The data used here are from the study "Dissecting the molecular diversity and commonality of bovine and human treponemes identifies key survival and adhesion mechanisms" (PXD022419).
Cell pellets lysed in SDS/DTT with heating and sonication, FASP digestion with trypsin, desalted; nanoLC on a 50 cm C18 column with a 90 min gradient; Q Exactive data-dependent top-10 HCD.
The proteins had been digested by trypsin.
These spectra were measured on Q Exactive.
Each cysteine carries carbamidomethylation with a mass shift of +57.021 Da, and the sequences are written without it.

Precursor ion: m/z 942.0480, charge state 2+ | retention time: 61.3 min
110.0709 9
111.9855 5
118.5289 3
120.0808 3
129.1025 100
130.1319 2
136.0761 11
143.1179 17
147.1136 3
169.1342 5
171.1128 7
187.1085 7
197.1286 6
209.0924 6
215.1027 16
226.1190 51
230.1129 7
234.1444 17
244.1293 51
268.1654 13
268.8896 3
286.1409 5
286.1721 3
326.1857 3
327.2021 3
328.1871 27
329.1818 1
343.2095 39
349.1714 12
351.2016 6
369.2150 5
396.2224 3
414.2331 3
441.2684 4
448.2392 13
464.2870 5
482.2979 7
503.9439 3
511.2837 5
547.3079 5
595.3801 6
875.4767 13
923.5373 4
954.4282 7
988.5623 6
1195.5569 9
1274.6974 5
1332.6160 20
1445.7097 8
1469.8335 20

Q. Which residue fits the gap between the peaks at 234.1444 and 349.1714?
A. The gap amounts to 115.0270; the matching residue is aspartate (D) at residue mass 115.0269.

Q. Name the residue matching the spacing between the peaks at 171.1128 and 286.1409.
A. The match is aspartate (D): gap 115.0281, residue mass 115.0269.

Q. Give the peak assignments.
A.
- y1-H2O, 129.1025
- y14, 1469.8335
- a2, 143.1179
- y2, 234.1444
- y8, 875.4767
- PVA internal, 268.1654
- y4, 448.2392
- y3, 349.1714
- PVATL internal, 482.2979
- b2, 171.1128
- PVATLI internal, 595.3801
- y9, 988.5623
- b3, 286.1409
- b5, 511.2837
- y5, 547.3079
- PVAT internal, 369.2150
- QVV internal, 327.2021
- b4, 414.2331
- y1, 147.1136
- b4-H2O, 396.2224
- TQV internal, 329.1818

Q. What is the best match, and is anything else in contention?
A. GIDKPVATLITQVVVDSK, 99%

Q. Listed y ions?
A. y1, y2, y3, y4, y5, y8, y9 and y14.

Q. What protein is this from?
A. Carbamate kinase (arcC, S6A0G4, Treponema pedis), residues 101 to 118.